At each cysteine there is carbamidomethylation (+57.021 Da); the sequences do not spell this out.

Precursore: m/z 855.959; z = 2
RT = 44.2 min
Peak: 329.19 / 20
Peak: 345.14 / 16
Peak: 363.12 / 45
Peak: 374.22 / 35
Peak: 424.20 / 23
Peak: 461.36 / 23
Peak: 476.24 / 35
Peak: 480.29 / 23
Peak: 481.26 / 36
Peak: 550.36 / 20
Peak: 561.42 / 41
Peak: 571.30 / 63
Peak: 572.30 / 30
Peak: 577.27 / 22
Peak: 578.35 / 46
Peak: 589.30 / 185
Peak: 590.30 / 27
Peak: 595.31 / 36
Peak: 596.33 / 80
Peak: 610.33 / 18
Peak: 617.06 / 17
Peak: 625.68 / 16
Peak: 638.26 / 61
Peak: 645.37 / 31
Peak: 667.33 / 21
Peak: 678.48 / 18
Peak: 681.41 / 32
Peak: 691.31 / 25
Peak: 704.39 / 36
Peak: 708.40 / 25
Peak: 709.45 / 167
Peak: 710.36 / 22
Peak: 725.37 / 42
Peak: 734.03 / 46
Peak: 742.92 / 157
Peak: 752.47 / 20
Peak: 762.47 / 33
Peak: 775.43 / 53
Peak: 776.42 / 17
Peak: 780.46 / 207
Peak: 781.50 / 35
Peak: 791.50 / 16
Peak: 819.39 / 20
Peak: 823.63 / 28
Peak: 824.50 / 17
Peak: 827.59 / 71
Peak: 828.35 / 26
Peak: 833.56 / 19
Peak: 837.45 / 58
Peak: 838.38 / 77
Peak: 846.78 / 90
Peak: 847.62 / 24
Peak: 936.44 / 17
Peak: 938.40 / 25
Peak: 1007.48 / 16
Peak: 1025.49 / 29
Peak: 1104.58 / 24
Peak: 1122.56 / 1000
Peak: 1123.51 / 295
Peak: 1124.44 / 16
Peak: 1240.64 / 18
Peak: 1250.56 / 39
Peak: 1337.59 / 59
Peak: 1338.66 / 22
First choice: LIFSQPSYADTLISR (confidence 0.99)
Molecular formula: C78H123N19O24 | Monoisotopic mass: 1709.8988 Da | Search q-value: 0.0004 | Termini: one end was not made by the enzyme | Residues the ladder does not order: D10-R15
Assignments: {"y6": 704.39, "y7": 775.43, "y8": 938.40, "y9": 1025.49, "y10": 1122.56, "y11": 1250.56, "y12": 1337.59, "y13^2": 742.92, "b3": 374.22, "b8": 936.44, "y5 or b5": 589.30, "parent-H2O^2": 846.78, "y7 isotope": 776.42, "y10 isotope": 1123.51, "y12 isotope": 1338.66}

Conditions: Conditions of this sample: run type: standard; material: synthetic tryptic peptide pool. Instrument = Orbitrap Fusion ETD; fragmentation = CID. Fragment masses are of low resolution, good to about 0.5 m/z. The sample consists of synthetic peptides.